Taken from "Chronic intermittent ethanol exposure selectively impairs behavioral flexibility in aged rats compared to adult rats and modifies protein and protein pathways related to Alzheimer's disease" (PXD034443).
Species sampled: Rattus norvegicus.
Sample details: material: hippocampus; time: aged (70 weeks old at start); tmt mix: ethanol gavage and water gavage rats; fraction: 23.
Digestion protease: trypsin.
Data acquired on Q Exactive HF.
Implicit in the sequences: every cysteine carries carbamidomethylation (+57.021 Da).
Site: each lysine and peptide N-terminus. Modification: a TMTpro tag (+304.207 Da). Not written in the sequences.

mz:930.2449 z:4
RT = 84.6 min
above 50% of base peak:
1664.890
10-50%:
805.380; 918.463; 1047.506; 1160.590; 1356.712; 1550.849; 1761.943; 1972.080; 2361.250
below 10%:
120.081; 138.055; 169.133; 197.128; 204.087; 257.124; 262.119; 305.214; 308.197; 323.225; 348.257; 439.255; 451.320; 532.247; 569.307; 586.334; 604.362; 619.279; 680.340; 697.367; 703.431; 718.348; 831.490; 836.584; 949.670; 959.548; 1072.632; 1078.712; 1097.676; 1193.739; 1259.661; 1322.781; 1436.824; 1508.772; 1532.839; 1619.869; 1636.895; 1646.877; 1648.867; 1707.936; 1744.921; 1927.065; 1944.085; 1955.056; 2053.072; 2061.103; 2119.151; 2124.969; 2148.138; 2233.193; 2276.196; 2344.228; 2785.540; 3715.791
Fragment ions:
- y4, 532.247
- y5, 619.279
- y6, 718.348
- y7, 805.380
- y8, 918.463
- y9, 1047.506
- y10, 1160.590
- y11, 1259.661
- y12, 1356.712
- y18, 2053.072
- b2, 836.584
- b3, 949.670
- b4, 1078.712
- b5, 1193.739
- b6, 1322.781
- b7, 1436.824
- b9-NH3, 1648.867
- b10-H2O, 1744.921
- b12-H2O, 1955.056
- b15-H2O, 2344.228
- int PPI, 308.197
- int PVIE, 439.255
- int PPIFN, 569.307
- int PPIFNQ, 697.367
- Imm-F, 120.081
- intact tag, 305.214
Peptide call: VKLEDENDNPPIFNQPVIELSVSENNR
Conf.: 0.99
Mods: only the fixed ones; Calculated mass: 3716.9507 Da; Share of listed intensity explained: 39%; Bond coverage: 16 of 26; Protein: Protocadherin 9 (Pcdh9, A0A8I5ZK96); Residues: 457-483; Taxon: Rattus norvegicus; Neutral mass: 3716.950 Da; Order not fixed by the main ion series: V1-K2, D8-N9, P10-Q15, E24-R27